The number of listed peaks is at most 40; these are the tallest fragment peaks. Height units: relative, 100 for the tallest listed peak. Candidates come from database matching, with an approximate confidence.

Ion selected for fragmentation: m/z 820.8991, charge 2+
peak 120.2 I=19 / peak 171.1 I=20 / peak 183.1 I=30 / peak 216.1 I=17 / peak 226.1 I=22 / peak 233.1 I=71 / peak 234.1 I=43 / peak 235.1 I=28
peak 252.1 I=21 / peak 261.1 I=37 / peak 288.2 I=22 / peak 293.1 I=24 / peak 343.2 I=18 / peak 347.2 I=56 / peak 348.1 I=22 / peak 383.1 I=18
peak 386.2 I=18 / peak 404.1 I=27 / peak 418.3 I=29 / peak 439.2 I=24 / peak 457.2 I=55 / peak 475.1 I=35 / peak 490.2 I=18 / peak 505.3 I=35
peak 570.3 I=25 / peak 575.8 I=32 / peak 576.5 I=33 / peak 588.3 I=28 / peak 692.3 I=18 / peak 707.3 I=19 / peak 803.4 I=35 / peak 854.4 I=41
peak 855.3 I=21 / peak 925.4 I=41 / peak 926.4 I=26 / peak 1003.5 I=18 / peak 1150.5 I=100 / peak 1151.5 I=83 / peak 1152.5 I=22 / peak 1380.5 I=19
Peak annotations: 475.1 [y9 2+], 576.5 [y11 2+], 183.1 [b2-H2O], 490.2 [b5 or y4], 588.3 [y5-NH3 or b6-NH3], 692.3 [y6 or b7], 120.2 [immonium F]
Top candidate: SLFAADSSGLSDPFAR, probable
Modifications: none
Chemical formula: C72H109N19O25
Calculated monoisotopic mass: 1639.7842 Da
Precursor error: -0.3 ppm
Intensity explained: 14%
Backbone bonds with an ion: 2 of 15
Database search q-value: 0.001
Organism: Homo sapiens
Order taken from the database: S1-A5, D6-S7, S8-R16

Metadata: The specimen is from Homo sapiens. Proteolysis: trypsin. The instrument was Orbitrap Fusion Lumos. Expect fragment mass errors of up to 0.5 m/z.